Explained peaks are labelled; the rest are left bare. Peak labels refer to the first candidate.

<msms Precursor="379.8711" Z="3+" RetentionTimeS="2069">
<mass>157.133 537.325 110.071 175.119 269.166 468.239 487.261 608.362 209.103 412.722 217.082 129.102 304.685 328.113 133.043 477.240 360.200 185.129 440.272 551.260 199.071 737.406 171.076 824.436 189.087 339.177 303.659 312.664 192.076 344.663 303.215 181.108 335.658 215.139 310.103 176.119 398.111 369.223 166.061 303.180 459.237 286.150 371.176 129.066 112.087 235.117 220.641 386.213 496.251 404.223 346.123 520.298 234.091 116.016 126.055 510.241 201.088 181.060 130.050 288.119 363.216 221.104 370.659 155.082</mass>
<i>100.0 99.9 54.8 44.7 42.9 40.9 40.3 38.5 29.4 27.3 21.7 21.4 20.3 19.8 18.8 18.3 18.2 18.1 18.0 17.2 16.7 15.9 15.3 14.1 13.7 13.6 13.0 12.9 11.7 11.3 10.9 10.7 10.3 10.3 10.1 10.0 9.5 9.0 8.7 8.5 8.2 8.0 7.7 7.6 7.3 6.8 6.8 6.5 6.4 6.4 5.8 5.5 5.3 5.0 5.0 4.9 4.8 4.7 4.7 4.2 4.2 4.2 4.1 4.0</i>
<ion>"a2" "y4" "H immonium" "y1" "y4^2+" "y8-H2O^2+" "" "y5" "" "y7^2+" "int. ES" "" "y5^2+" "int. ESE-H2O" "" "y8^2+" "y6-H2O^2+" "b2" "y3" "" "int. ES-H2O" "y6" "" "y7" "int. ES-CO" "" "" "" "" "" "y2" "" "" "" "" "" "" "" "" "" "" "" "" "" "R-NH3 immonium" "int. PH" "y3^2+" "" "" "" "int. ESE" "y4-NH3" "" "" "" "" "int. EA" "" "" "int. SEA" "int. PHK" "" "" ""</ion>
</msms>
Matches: {"ALESEAPHKR": "99%"}
PTMs: none | Elemental formula: C48H80N16O16 | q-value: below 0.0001 | Protein match: CDKN2A-interacting protein (Cdkn2aip, Q8BI72) | Protein positions: 223-232 | Neutral mass: 1136.591 Da | Residues the ladder does not order: A1-L2

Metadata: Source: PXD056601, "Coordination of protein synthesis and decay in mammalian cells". Sample: Mus musculus. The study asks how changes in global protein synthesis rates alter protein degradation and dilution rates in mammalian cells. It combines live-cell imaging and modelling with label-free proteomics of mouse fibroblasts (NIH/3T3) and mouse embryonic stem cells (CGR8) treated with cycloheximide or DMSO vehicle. Peptides were produced with trypsin as the protease. Data were collected with HCD fragmentation on Orbitrap Exploris 480.